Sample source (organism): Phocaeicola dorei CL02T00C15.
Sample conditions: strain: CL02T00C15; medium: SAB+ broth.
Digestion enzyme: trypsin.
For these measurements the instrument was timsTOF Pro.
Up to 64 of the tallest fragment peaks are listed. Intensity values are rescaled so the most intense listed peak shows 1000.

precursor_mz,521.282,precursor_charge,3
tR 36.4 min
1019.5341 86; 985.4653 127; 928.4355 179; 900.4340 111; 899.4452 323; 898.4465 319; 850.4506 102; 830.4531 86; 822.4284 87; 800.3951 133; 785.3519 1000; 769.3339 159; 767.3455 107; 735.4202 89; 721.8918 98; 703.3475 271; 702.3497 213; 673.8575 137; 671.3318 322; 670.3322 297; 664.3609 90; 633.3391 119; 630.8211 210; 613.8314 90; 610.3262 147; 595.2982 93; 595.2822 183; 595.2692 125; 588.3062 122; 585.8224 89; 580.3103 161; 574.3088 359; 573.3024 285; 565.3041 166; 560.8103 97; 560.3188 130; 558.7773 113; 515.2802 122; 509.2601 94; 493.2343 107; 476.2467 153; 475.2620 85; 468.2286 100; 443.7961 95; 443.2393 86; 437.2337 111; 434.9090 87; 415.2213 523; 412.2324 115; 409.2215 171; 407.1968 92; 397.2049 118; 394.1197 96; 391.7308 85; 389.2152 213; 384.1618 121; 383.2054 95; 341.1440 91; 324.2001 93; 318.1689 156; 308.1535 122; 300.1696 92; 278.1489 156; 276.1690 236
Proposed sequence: VAFKPYKSPEPEGL, probability 60%
Observed mass: 1560.824 Da
Identified fragments:
  300.1696 b3-H2O
  318.1689 y3
  397.2049 y4-H2O
  415.2213 y4
  515.2802 p-H2O^3+
  558.7773 y10^2+
  565.3041 b10-H2O^2+
  574.3088 b10^2+
  613.8314 b11-H2O^2+